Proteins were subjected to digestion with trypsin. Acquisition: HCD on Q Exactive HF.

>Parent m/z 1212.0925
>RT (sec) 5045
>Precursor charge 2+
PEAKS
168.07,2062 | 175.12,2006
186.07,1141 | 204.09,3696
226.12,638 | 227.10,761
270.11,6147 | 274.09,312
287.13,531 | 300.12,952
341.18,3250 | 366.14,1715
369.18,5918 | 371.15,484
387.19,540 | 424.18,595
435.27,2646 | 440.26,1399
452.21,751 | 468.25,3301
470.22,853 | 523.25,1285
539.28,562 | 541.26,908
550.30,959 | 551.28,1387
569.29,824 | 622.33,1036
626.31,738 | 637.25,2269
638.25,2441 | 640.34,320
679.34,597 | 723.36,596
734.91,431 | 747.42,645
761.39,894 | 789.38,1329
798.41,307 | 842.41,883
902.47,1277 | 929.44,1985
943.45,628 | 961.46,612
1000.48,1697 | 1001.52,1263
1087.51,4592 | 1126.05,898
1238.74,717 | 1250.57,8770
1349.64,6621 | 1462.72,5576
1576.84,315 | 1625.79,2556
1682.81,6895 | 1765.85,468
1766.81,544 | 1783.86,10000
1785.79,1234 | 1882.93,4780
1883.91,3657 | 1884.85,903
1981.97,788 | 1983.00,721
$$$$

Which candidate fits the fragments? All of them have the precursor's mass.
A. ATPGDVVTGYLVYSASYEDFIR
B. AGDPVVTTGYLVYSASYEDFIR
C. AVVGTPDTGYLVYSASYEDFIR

Candidate A: ATPGDVVTGYLVYSASYEDFIR. b and y ions matched in the spectrum: 21 for A, 18 for B and 17 for C.

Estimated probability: 0.99
Peak identities:
mz,ion
1783.86,y15+
1250.57,y10+
1682.81,y14+
1349.64,y11+
270.11,internal-PGD
369.18,internal-PGDV
1462.72,y12+
1882.93,y16+
1087.51,y9+
468.25,internal-PGDVV
435.27,y3+
1625.79,y13+
175.12,y1+
929.44,y7+
1000.48,y8+
523.25,b6-H2O+
622.33,b7-H2O+
550.30,y4+
541.26,b6+
1126.05,y20++
842.41,y6+
569.29,internal-PGDVVT
1981.97,y17+
943.45,b10-H2O+
961.46,b10+
679.34,y5+
723.36,b8-H2O+
424.18,b5-H2O+
1766.81,y15-NH3+
1765.85,y15-H2O+
640.34,b7+
798.41,b9+